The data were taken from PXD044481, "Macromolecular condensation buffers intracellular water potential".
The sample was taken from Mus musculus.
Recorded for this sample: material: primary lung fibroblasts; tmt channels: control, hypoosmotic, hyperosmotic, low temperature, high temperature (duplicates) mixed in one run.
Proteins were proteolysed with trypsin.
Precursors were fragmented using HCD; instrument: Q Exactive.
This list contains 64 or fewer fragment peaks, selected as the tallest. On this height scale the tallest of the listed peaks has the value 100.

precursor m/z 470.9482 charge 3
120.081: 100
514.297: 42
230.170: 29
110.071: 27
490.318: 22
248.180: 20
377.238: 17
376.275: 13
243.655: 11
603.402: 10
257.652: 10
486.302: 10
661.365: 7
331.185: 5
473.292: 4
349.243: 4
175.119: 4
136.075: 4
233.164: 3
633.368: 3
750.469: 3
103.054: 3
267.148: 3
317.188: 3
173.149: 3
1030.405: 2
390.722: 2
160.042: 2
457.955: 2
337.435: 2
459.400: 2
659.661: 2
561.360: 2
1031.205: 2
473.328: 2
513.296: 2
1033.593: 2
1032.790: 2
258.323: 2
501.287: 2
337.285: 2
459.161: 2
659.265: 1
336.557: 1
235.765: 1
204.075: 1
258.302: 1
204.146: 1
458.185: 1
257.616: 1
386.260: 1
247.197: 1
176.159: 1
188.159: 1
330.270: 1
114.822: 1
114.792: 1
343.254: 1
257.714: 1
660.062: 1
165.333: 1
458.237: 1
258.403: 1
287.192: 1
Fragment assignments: 120.081 (imm F) | 514.297 (b2) | 230.170 (cleaved tag) | 110.071 (imm H) | 490.318 (y2) | 377.238 (b1) | 376.275 (y1) | 603.402 (y3) | 257.652 (b2(2+)) | 486.302 (a2) | 661.365 (b3) | 331.185 (b3(2+)) | 473.292 (y2-NH3) | 349.243 (a1) | 633.368 (a3) | 750.469 (y4)
Putative peptide: [+229.1629]-FHFFINK[+229.1629], confident, 99%
Chemical formula: C65[13C]8H105N13[15N]2O13 | Calculated mass: 1409.8225 Da | Precursor error: +0.2 ppm | Matched intensity: 74% | Bond coverage: 6 of 6 | From protein: U3 small nucleolar RNA-associated protein 25 homolog (Utp25, Q8BTT6) | Residues: 611-617 | Taxon: Mus musculus